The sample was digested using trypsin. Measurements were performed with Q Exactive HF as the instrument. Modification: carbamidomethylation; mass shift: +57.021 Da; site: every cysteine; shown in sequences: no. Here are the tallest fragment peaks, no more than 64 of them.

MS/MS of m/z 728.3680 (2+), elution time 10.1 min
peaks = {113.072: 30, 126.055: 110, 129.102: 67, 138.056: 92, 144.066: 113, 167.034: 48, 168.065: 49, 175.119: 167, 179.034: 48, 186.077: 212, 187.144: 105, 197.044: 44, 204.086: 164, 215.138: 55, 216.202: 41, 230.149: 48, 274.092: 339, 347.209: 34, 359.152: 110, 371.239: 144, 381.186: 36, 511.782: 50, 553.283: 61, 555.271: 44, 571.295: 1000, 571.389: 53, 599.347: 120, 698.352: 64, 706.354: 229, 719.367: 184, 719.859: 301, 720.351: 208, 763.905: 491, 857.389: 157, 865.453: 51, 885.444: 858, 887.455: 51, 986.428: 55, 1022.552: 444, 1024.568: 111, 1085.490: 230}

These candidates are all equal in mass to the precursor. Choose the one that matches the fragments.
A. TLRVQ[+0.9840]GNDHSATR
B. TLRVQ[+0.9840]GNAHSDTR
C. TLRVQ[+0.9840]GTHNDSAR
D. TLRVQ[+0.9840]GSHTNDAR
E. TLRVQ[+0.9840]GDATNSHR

TLRVQ[+0.9840]GNDHSATR, labeled A.

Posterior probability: 0.99
Identified fragments: 175.12 -> y1; 347.21 -> y3; 571.30 -> y5; 857.39 -> y8; 986.43 -> y9; 1085.49 -> y10; 215.14 -> b2; 371.24 -> b3; 599.35 -> b5; 885.44 -> b8; 555.27 -> b10^2; 553.28 -> y5-18; 187.14 -> a2; 719.37 -> prec-18^2; 719.86 -> prec-17^2